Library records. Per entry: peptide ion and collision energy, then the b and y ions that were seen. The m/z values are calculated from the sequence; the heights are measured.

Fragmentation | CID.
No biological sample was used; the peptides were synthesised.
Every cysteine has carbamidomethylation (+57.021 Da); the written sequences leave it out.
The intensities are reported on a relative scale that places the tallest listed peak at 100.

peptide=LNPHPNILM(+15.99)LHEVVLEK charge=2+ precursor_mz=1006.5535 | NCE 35
389.239=4 [y3]
462.246=11 [b4]
488.308=6 [y4]
523.776=1 [b9++]
557.302=3 [y9++]
559.299=6 [b5]
587.376=6 [y5]
613.844=3 [y10++]
648.848=14 [b11++]
670.386=3 [y11++]
673.342=4 [b6]
713.369=8 [b12++]
716.419=4 [y6]
727.408=3 [y12++]
762.903=8 [b13++]
775.934=18 [y13++]
786.426=6 [b7]
812.437=24 [b14++]
844.464=14 [y14++]
853.478=11 [y7]
868.979=28 [b15++]
892.990=100 [y15++]
899.510=10 [b8]
933.501=43 [b16++]
950.011=15 [y16++]
966.562=18 [y8]
1046.545=6 [b9]
1113.597=6 [y9]
1159.629=4 [b10]
1226.681=10 [y10]
1296.688=7 [b11]
1339.765=4 [y11]
1425.731=6 [b12]
1453.808=4 [y12]
1524.799=4 [b13]
1550.861=53 [y13]
1623.868=10 [b14]
1687.920=1 [y14]
1736.952=3 [b15]
1784.973=3 [y15]

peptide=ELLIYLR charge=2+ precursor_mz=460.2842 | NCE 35
175.119=1 [y1]
243.134=2 [b2]
288.203=7 [y2]
339.221=4 [y5++]
356.218=2 [b3]
451.266=100 [y3]
564.350=8 [y4]
677.434=6 [y5]

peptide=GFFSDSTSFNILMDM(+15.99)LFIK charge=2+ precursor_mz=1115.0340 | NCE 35
352.166=2 [b3]
407.265=18 [y3]
439.198=2 [b4]
520.349=12 [y4]
554.225=8 [b5]
627.335=3 [y10++]
641.257=9 [b6]
667.385=8 [y5]
742.304=9 [b7]
782.412=29 [y6]
794.909=4 [y13++]
829.336=8 [b8]
838.425=2 [y14++]
895.939=2 [y15++]
913.452=58 [y7]
939.455=14 [y16++]
976.405=16 [b9]
1012.989=30 [y17++]
1026.536=100 [y8]
1086.523=2 [y18++]
1090.448=7 [b10]
1139.620=21 [y9]
1203.532=35 [b11]
1253.663=58 [y10]
1316.616=16 [b12]
1400.732=33 [y11]
1447.656=9 [b13]
1487.764=43 [y12]
1562.683=5 [b14]
1588.811=22 [y13]
1675.843=17 [y14]
1709.719=5 [b15]
1790.870=3 [y15]
1822.803=12 [b16]
1877.902=3 [y16]
1969.871=4 [b17]

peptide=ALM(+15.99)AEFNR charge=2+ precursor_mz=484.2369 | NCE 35
175.119=2 [y1]
185.128=9 [b2]
289.162=8 [y2]
332.164=15 [b3]
392.176=100 [y6++]
403.201=10 [b4]
436.230=28 [y3]
448.718=6 [y7++]
532.244=15 [b5]
565.273=21 [y4]
636.310=63 [y5]
679.312=5 [b6]
783.345=51 [y6]
793.355=3 [b7]

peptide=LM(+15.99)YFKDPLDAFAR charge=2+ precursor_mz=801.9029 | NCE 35
261.127=5 [b2]
424.190=10 [b3]
464.262=45 [y4]
571.258=10 [b4]
590.311=5 [y10++]
671.843=35 [y11++]
745.361=20 [y12++]
789.425=100 [y7]
814.380=55 [b6]
904.452=65 [y8]
1032.547=35 [y9]
1139.544=25 [b9]
1179.616=20 [y10]
1342.679=15 [y11]

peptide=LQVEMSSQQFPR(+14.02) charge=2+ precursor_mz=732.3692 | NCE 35
242.150=28 [b2]
286.187=89 [y2]
341.218=20 [b3]
432.222=7 [y7++]
433.256=58 [y3]
470.261=22 [b4]
497.742=6 [y8++]
561.314=40 [y4]
562.264=19 [y9++]
601.301=45 [b5]
611.798=36 [y10++]
675.827=20 [y11++]
688.333=61 [b6]
689.373=63 [y5]
775.365=11 [b7]
776.405=44 [y6]
863.437=91 [y7]
903.424=27 [b8]
994.477=61 [y8]
1031.483=47 [b9]
1123.520=62 [y9]
1178.551=100 [b10]
1222.589=77 [y10]
1275.604=14 [b11]

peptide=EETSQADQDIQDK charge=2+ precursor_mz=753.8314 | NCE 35
259.092=5 [b2]
262.140=10 [y2]
360.140=3 [b3]
373.688=1 [y6++]
390.198=44 [y3]
447.172=2 [b4]
503.282=27 [y4]
574.265=10 [y10++]
575.231=16 [b5]
618.309=46 [y5]
624.789=41 [y11++]
646.268=15 [b6]
689.310=4 [y12++]
746.368=23 [y6]
761.295=1 [b7]
861.395=80 [y7]
889.353=12 [b8]
932.432=100 [y8]
1004.380=11 [b9]
1060.491=23 [y9]
1117.464=17 [b10]
1147.523=23 [y10]
1245.523=13 [b11]
1248.570=9 [y11]
1360.550=9 [b12]

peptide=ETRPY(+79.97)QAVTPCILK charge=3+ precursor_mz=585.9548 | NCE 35
187.144=3 [y3++]
231.098=1 [b2]
242.629=7 [b4++]
260.197=14 [y2]
315.686=10 [y5++]
364.144=3 [b5++]
366.210=17 [y6++]
373.281=17 [y3]
387.199=7 [b3]
415.744=12 [y7++]
428.173=19 [b6++]
451.262=9 [y8++]
463.692=33 [b7++]
484.251=15 [b4]
513.226=82 [b8++]
515.292=11 [y9++]
533.312=27 [y4]
563.750=81 [b9++]
612.276=1 [b10++]
630.364=63 [y5]
685.333=14 [y11++]
692.292=4 [b11++]
727.281=5 [b5]
731.412=100 [y6]
748.834=9 [b12++]
763.383=11 [y12++]
805.376=14 [b13++]
813.907=10 [y13++]
830.480=25 [y7]
855.340=5 [b6]
901.518=15 [y8]
926.377=14 [b7]
1025.445=10 [b8]

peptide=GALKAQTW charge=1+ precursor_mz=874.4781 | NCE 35
306.145=4 [y2]
370.245=19 [b4]
434.203=2 [y3]
441.282=55 [b5]
505.241=3 [y4]
569.341=67 [b6]
633.336=37 [y5]
670.388=100 [b7]
746.420=29 [y6]
817.457=2 [y7]

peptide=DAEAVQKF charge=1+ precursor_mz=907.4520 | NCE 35
294.181=3 [y2]
316.114=3 [b3]
387.151=74 [b4]
422.240=36 [y3]
486.219=80 [b5]
521.308=34 [y4]
592.345=46 [y5]
614.278=38 [b6]
721.388=17 [y6]
742.373=100 [b7]
792.425=79 [y7]

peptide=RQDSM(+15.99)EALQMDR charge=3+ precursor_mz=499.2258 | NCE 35
175.119=4 [y1]
211.097=2 [y3++]
275.126=7 [y4++]
290.146=9 [y2]
317.634=2 [b5++]
331.668=12 [y5++]
367.187=5 [y6++]
382.156=16 [b6++]
400.194=7 [b3]
417.674=59 [b7++]
421.186=36 [y3]
431.708=4 [y7++]
474.216=100 [b8++]
487.226=30 [b4]
538.245=20 [b9++]
549.245=64 [y4]
603.766=20 [b10++]
634.261=5 [b5]
661.279=5 [b11++]
662.329=38 [y5]
733.366=5 [y6]
763.304=11 [b6]
834.341=20 [b7]
862.409=4 [y7]
947.425=5 [b8]

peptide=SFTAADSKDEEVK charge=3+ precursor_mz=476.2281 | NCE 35
235.108=19 [b2]
246.181=9 [y2]
336.155=2 [b3]
417.714=83 [y7++]
504.266=1 [y4]
510.746=5 [y9++]
546.264=11 [y10++]
591.251=2 [b11++]
593.257=3 [b6]
596.788=100 [y11++]
619.293=2 [y5]
670.322=2 [y12++]

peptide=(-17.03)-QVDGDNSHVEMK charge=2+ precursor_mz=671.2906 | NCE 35
211.108=3 [b2]
278.153=54 [y2]
326.135=14 [b3]
365.681=6 [y6++]
383.156=6 [b4]
407.196=26 [y3]
418.662=2 [b8++]
422.703=25 [y7++]
468.196=14 [b9++]
480.216=12 [y8++]
498.183=13 [b5]
506.264=59 [y4]
508.727=91 [y9++]
532.718=21 [b10++]
566.240=63 [y10++]
598.238=19 [b11++]
612.226=6 [b6]
615.775=6 [y11++]
643.323=81 [y5]
699.258=25 [b7]
730.355=36 [y6]
836.317=45 [b8]
844.398=44 [y7]
935.385=55 [b9]
959.425=7 [y8]
1016.447=5 [y9]
1064.428=100 [b10]
1131.474=28 [y10]
1195.468=57 [b11]